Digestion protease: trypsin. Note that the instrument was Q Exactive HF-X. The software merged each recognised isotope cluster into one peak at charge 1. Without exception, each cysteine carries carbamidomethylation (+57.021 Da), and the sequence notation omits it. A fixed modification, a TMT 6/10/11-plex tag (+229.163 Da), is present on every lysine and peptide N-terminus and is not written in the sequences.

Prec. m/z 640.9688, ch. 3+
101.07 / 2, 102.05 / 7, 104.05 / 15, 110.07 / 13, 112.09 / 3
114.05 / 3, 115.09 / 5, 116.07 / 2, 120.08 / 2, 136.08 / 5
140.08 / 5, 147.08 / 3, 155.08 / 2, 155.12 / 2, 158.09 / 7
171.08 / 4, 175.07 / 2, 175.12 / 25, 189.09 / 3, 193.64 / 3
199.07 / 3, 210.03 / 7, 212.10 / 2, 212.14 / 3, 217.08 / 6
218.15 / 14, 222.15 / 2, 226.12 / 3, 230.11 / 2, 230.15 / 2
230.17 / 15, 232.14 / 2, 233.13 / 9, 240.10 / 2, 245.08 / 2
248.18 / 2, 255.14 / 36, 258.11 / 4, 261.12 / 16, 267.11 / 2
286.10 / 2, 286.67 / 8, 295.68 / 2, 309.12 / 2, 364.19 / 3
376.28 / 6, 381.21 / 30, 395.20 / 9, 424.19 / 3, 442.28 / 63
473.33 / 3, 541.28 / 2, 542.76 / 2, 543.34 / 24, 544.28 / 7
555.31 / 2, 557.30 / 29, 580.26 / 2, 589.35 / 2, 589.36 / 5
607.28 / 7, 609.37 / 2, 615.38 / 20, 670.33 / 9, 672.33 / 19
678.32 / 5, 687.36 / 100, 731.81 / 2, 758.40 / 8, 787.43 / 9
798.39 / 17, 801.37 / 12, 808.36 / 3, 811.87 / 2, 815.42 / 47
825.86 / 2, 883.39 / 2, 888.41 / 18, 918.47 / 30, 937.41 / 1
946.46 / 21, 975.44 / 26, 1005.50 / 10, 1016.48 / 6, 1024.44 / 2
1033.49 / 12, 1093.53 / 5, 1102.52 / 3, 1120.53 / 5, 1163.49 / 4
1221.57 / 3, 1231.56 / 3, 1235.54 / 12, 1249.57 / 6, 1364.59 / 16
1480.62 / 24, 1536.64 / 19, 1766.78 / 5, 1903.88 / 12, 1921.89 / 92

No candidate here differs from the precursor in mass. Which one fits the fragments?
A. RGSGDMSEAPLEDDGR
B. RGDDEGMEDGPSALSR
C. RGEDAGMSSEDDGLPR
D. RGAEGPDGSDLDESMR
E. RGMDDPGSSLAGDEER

Candidate C: RGEDAGMSSEDDGLPR. For the b and y ions, the match counts are 6 for A, 3 for B, 20 for C, 4 for D and 3 for E.

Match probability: 99%
Interpreted peaks: E immonium at 102.05 | M immonium at 104.05 | R-NH3 immonium at 112.09 | int. SS-CO at 147.08 | y1-NH3 at 158.09 | int. SS at 175.07 | y1 at 175.12 | int. SE-CO at 189.09 | b1 2+ at 193.64 | int. SE-H2O at 199.07 | int. SE at 217.08 | b2 2+ at 222.15 | whole tag at 230.17 | int. ED at 245.08 | y2-NH3 at 255.14 | b3 2+ at 286.67 | y4 at 442.28 | b3-NH3 at 555.31 | y5 at 557.30 | b4-NH3 at 670.33 | y6 at 672.33 | b4 at 687.36 | b5 at 758.40 | a6 at 787.43 | b6-NH3 at 798.39 | y7 at 801.37 | b6 at 815.42 | y8 at 888.41 | a7 at 918.47 | b7 at 946.46 | y9 at 975.44 | a8 at 1005.50 | b8 at 1033.49 | b9-H2O at 1102.52 | b9 at 1120.53 | y11 at 1163.49 | a10 at 1221.57 | b10-H2O at 1231.56 | b10 at 1249.57 | b11 at 1364.59 | b13 at 1536.64